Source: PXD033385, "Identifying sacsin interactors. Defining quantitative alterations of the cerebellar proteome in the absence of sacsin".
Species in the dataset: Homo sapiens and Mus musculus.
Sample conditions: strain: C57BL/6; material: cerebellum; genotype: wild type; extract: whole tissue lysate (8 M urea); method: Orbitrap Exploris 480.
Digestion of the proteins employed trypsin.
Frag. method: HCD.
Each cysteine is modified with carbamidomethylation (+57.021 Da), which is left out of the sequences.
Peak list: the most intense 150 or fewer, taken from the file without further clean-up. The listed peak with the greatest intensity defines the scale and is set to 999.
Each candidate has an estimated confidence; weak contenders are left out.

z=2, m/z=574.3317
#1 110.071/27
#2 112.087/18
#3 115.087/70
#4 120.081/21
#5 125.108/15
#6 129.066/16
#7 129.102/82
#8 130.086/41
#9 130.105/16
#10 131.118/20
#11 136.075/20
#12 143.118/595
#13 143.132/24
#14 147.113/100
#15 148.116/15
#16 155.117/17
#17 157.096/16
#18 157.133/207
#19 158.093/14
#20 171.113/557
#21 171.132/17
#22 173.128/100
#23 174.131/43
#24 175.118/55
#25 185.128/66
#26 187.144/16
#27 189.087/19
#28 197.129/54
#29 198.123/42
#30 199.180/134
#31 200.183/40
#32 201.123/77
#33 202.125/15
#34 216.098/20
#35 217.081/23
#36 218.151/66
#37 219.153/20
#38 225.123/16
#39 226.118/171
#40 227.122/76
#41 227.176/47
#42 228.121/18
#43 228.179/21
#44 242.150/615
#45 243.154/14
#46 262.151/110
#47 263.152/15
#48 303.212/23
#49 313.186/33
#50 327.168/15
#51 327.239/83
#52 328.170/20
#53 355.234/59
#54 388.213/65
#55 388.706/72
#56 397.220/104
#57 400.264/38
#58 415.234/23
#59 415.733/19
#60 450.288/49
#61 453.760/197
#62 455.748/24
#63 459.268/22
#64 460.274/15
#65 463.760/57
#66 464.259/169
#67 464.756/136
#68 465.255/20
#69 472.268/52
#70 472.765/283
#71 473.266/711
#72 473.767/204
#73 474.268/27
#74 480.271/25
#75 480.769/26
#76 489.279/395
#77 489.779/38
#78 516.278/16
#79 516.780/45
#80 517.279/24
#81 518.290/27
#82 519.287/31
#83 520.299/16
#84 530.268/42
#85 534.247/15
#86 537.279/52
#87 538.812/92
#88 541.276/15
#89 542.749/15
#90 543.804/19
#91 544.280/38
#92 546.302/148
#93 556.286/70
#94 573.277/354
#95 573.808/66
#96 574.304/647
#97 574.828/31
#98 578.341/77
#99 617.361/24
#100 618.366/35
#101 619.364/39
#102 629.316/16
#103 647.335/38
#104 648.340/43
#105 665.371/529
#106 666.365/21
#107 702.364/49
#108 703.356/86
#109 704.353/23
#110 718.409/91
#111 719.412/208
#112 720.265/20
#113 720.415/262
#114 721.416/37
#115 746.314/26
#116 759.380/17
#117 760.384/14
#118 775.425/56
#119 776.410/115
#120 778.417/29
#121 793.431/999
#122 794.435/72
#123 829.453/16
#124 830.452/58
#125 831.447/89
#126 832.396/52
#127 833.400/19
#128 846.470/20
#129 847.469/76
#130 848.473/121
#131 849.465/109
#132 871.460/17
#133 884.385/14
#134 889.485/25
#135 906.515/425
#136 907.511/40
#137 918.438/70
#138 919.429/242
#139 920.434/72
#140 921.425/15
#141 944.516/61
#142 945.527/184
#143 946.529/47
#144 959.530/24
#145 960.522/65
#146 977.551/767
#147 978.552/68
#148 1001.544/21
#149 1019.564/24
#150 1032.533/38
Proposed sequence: AVAIQSQFRK
ID confidence: 99%
Modified residues: none
Calculated monoisotopic mass: 1146.6509 Da
Precursor error: -1.8 ppm
Matched intensity: 48%
Cleavages seen: 8 of 9
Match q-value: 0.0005
Neutral mass: 1146.649 Da
Order taken from the database: Q7-F8
Peak annotations: imm R-NH3 at 112.087, imm F at 120.081, y1-H2O at 129.102, y1-NH3 at 130.086, y1-H2O M+1 at 130.105, a2 at 143.118, y1 at 147.113, y1 M+1 at 148.116, int AI-CO at 157.133, b2 at 171.113, int AI at 185.128, int QS at 216.098, b3 at 242.150, b3 M+1 at 243.154, y2 at 303.212, int AIQ at 313.186, a4 at 327.239, b4 at 355.234, y6-H2O^2 at 388.213, y6-NH3^2 at 388.706, y6^2 at 397.220, y7^2 at 453.760, y8-H2O^2 at 480.271, y8-NH3^2 at 480.769, y8^2 at 489.279, y8^2 M+1 at 489.779, y9^2 at 538.812, y4 at 578.341, y5-NH3 at 648.340, y5 at 665.371, y6-H2O at 775.425, y6-NH3 at 776.410, y6 at 793.431, y6 M+1 at 794.435, y7-NH3 at 889.485, y7 at 906.515, y7 M+1 at 907.511, y8-NH3 at 960.522, y8 at 977.551, y8 M+1 at 978.552, b9 at 1001.544